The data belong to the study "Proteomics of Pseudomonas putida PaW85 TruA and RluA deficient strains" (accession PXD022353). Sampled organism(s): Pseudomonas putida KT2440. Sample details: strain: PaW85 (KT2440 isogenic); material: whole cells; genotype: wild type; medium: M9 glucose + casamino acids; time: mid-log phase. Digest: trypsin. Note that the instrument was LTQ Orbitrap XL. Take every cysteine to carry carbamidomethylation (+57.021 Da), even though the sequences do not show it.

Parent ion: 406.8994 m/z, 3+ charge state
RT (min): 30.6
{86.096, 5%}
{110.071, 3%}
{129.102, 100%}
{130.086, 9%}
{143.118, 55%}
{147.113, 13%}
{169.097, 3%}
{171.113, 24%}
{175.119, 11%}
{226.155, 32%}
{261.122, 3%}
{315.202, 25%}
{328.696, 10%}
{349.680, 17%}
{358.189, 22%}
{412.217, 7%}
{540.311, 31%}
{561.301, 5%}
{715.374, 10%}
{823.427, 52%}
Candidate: VAPKPADPQPAK, 90%
Modifications: none
Molecular formula: C55H91N15O16
Calculated monoisotopic mass: 1217.6768 Da
Intensity explained: 81%
Order not shown by the fragments: V1-A2, P3-K4, P5-D7, P8-Q9, P10-A11
Fragment assignments:
{86.096, 5%} ?
{110.071, 3%} ?
{129.102, 100%} y1-H2O
{130.086, 9%} y1-NH3
{143.118, 55%} a2
{147.113, 13%} y1
{169.097, 3%} internal AP
{171.113, 24%} b2
{175.119, 11%} ?
{226.155, 32%} internal PK
{261.122, 3%} ?
{315.202, 25%} y3
{328.696, 10%} ?
{349.680, 17%} ?
{358.189, 22%} ?
{412.217, 7%} y8^2
{540.311, 31%} y5
{561.301, 5%} ?
{715.374, 10%} ?
{823.427, 52%} y8